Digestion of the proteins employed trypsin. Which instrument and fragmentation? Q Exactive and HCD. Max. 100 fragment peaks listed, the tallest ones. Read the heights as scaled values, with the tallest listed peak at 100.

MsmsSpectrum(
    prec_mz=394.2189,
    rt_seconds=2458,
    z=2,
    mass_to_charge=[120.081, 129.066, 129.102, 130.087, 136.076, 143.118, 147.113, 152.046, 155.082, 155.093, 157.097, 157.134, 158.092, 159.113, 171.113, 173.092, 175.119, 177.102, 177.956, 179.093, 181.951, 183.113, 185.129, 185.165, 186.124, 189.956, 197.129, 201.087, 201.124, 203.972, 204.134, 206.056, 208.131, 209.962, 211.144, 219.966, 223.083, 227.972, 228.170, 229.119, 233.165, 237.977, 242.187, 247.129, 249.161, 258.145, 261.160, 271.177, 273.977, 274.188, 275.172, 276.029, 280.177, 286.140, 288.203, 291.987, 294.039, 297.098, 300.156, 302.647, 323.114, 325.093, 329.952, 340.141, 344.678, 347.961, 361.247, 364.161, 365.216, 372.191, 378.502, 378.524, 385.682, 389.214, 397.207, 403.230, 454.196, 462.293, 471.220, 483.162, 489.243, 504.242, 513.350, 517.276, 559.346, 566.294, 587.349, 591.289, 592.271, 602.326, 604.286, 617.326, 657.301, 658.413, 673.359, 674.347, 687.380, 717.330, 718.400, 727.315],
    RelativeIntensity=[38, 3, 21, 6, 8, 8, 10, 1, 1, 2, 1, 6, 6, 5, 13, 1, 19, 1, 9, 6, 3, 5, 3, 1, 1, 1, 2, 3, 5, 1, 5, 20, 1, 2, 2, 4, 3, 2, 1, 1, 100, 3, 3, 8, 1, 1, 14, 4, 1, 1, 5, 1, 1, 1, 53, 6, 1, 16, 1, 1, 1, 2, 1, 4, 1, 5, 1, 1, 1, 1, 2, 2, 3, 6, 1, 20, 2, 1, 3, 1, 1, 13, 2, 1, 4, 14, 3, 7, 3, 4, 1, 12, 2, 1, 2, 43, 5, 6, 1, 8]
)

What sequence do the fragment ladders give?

The precursor is at m/z 394.2189, its charge is 2+, and its neutral mass is 786.423 Da.

y series, C-terminal residue first, counted from water plus a proton (19.018):
y1 147.113: +128.095 = K
y2 204.134: +57.021 = G
y3 275.172: +71.038 = A
y4 389.214: +114.042 = N
y5 504.242: +115.028 = D
y6 617.326: +113.084 = L/I
y7 674.347: +57.021 = G
Remainder from the last y ion to MH+: 113.08 = L/I

The matched peptide is LGLDNAGK, calculated mass 786.424 Da. Telling L from I takes more than these masses.

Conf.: secure, 99%
Fragment ions:
- 147.113: y1
- 204.134: y2
- 275.172: y3
- 389.214: y4
- 504.242: y5
- 617.326: y6
- 674.347: y7
- 171.113: b2
- 129.102: y1-H2O
- 130.087: y1-NH3
- 186.124: y2-H2O
- 258.145: y3-NH3
- 372.191: y4-NH3
- 566.294: b6-H2O
- 143.118: a2
- 286.140: internal GLD